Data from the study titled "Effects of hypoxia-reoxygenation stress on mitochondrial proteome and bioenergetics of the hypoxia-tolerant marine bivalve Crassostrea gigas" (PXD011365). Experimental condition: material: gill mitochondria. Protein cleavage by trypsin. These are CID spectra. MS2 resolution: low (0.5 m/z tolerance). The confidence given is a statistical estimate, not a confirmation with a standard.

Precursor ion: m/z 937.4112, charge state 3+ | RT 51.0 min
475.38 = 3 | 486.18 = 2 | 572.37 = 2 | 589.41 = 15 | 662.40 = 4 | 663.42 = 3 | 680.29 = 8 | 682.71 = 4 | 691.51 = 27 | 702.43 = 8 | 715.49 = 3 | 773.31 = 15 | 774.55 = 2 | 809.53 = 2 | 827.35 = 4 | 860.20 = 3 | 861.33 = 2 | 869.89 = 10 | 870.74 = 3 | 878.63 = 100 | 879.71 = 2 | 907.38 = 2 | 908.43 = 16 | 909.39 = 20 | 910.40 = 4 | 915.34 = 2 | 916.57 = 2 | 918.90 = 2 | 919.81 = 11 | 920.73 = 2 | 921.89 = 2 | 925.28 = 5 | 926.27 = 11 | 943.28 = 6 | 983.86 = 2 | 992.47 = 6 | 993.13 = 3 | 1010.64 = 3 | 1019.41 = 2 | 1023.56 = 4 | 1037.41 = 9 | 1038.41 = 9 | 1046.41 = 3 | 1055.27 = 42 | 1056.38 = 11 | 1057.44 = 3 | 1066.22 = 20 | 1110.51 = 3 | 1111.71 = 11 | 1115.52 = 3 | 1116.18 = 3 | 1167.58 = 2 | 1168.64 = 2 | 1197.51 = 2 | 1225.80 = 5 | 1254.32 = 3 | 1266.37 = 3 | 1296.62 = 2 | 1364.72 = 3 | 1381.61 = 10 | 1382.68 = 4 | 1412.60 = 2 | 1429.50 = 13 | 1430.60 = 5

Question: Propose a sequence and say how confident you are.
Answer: NTSDYVM[Oxidation]VEPNYPSSSSYAINNGER, high, 99%

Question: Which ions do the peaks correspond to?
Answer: 475.38 y4+, 589.41 y5+, 680.29 b6+, 691.51 y13++, 702.43 y6+, 715.49 b12++, 773.31 y7+, 827.35 b7+, 869.89 y16-NH3++ or y16-H2O++, 878.63 y16++, 908.43 b8-H2O+, 909.39 b8-NH3+, 910.40 b8-NH3+ M+1, 926.27 b8+, 992.47 y18++, 1019.41 b18++, 1023.56 y9+, 1037.41 b9-H2O+, 1055.27 b9+ or b19++, 1066.22 y19++, 1110.51 y10+, 1111.71 b20++, 1115.52 y20++, 1197.51 y11+, 1266.37 b11+, 1381.61 y13+, 1382.68 y13+ M+1, 1429.50 b12+, 1430.60 b12+ M+1

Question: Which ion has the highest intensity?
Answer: mz=878.63; ion=y16++; description=the last 16 residues (PNYPSSSSYAINNGER), charge 2+